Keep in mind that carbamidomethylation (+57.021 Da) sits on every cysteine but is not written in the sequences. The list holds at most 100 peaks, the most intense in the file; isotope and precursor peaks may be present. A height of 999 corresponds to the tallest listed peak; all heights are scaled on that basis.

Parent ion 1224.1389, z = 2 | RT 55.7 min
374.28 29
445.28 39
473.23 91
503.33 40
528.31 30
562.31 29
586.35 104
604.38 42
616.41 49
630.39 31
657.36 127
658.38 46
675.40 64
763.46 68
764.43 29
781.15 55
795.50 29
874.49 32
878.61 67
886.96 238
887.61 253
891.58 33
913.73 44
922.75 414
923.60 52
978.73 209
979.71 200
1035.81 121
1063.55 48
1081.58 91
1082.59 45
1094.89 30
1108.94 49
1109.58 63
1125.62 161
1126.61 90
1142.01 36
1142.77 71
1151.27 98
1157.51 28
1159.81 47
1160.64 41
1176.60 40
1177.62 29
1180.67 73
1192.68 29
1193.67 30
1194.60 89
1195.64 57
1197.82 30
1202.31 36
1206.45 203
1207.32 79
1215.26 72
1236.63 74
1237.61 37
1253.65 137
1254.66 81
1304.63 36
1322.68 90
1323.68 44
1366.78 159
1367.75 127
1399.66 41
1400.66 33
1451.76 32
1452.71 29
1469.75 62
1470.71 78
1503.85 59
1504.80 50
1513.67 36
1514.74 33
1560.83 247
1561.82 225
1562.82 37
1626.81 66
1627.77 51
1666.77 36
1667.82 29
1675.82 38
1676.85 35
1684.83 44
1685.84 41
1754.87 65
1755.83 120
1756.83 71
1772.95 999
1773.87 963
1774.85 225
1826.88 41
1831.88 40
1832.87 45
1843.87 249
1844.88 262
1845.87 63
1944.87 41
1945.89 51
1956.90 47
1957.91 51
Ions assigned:
374.28  y3+
503.33  y4+
616.41  y5+
763.46  y6+
891.58  y7+
1125.62  y9+
1253.65  y10+
1366.78  y11+
1503.85  y12+
1560.83  y13+
1675.82  y14+
1772.95  y15+
886.96  y15++
1843.87  y16+
922.75  y16++
1035.81  y18++
1159.81  y20++
604.38  b5+
675.40  b6+
887.61  b8+
1081.58  b10+
1194.60  b11+
1322.68  b12+
1469.75  b13+
1684.83  b15+
1831.88  b16+
1944.87  b17+
874.49  y7-NH3+
1236.63  y10-NH3+
1754.87  y15-H2O+
1755.83  y15-NH3+
1826.88  y16-NH3+
473.23  b4-H2O+
586.35  b5-H2O+
657.36  b6-H2O+
1063.55  b10-H2O+
1176.60  b11-H2O+
1304.63  b12-H2O+
1451.76  b13-H2O+
1666.77  b15-H2O+
1215.26  prec-H2O++
764.43  y6+ M+1
1082.59  b10+ M+1
1126.61  y9+ M+1
1177.62  b11-H2O+ M+1
1195.64  b11+ M+1
1237.61  y10-NH3+ M+1
1254.66  y10+ M+1
1323.68  b12+ M+1
1367.75  y11+ M+1
1504.80  y12+ M+1
1561.82  y13+ M+1
1676.85  y14+ M+1
1685.84  b15+ M+1
1756.83  y15-NH3+ M+1
1773.87  y15+ M+1
1832.87  b16+ M+1
1844.88  y16+ M+1
1945.89  b17+ M+1
Likeliest peptide: ETFLLAPDGHLQFSQFLENLK
How sure: 99%
Error: +4.1 ppm; Observed mass: 2446.263 Da; Order taken from the database: T2-F3, N19-K21

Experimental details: Recorded for this sample: run type: standard; material: synthetic tryptic peptide pool. MS/MS on Orbitrap Fusion ETD, fragmentation by CID. Fragment masses are of low resolution, good to about 0.5 m/z. Origin: chemical peptide synthesis.